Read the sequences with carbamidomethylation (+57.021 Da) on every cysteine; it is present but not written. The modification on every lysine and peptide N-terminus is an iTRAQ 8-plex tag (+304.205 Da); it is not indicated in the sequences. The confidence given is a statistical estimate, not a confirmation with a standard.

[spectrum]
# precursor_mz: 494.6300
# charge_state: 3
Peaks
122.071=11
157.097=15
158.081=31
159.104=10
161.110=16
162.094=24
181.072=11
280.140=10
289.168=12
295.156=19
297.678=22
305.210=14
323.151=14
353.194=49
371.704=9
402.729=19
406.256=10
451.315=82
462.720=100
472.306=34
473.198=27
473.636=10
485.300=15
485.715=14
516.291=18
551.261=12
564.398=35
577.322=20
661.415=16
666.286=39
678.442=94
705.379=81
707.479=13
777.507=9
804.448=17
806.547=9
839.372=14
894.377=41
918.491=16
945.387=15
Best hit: TGNQVNLK
Estimated probability: 90%
PTMs: only the fixed ones | Monoisotopic mass: 1480.8823 Da | Cleavages seen: 6 of 7 | Species: Phaeodactylum tricornutum | Precursor neutral mass: 1480.868 Da
Peak annotations: 678.442 [y3]; 451.315 [y1]; 705.379 [b4]; 564.398 [y2]; 577.322 [b3]; 804.448 [b5]; 661.415 [y3-NH3]; 918.491 [b6]; 305.210 [tag ion]; 406.256 [b1]; 777.507 [y4]

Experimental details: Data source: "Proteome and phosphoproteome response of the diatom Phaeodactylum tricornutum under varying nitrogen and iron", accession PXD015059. The analysed material came from Phaeodactylum tricornutum. The sample: material: cells. Peptides were generated by digestion with trypsin. Tandem mass spectra were obtained on LTQ Orbitrap Velos.